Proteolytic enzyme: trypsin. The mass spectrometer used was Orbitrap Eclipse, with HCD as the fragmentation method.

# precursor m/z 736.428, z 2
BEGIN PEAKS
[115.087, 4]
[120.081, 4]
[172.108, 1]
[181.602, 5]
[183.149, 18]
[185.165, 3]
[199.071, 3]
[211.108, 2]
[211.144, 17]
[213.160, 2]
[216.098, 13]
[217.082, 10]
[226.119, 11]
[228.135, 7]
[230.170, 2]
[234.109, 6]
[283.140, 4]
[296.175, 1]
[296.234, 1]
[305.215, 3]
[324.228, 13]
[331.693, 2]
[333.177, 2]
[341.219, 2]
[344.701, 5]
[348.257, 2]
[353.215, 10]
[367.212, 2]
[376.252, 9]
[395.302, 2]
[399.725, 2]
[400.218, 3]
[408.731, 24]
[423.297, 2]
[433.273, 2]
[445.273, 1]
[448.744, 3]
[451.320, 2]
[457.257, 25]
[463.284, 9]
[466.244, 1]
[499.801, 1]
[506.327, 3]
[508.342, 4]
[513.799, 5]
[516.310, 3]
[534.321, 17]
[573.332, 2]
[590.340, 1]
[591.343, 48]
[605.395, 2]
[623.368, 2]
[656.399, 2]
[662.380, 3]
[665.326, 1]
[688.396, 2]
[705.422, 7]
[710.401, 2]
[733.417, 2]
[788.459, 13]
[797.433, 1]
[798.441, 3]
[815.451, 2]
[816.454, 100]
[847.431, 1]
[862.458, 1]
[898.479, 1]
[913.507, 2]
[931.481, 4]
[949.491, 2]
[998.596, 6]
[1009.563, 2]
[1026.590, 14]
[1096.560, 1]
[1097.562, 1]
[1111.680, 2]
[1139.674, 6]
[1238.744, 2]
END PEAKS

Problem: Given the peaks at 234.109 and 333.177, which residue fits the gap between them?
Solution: Here the gap is 99.068, a match for valine (V) with its residue mass of 99.068.

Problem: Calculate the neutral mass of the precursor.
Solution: Multiplying (m/z − 1.00728) by 2 gives a neutral mass of 1470.841 Da.

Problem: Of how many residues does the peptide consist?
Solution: Its length is 12 residues.

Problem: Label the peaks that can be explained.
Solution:
- y2 +QS, 234.11
- y3 +V, 333.18
- y6 +PLL, 656.40
- y10, 1009.56
- b1 +[+304.2071]-A, 376.25
- b2 +S, 463.28
- b3 +A, 534.32
- b4 +G, 591.34
- b5 +P, 688.40
- b6 +Q, 816.45
- b7 +P, 913.51
- b8 +L, 1026.59
- b9 +L, 1139.67
- b10 +V, 1238.74
- y2-H2O, 216.10
- y2-NH3, 217.08
- b2-H2O, 445.27
- b3-H2O, 516.31
- b4-H2O, 573.33
- b6-H2O, 798.44
- a1, 348.26
- a3, 506.33
- a6, 788.46
- a8, 998.60
- a9, 1111.68
- internal PL-CO, 183.15
- internal LV-CO, 185.17
- internal PL, 211.14
- internal LV, 213.16
- internal PQ, 226.12
- internal VQ, 228.14
- internal GPQ, 283.14
- internal PLL, 324.23
- internal LVQ, 341.22
- internal PLLV, 423.30
- tag ion, 305.22

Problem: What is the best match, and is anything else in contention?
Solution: [+304.2071]-ASAGPQPLLVQS
Chance of being right: 0.99

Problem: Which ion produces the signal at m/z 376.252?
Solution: m/z 376.252 is labelled b1, which refers to the first residue (A), charge 1+.

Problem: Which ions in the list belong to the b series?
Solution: b1, b2, b3, b4, b5, b6, b7, b8, b9 and b10.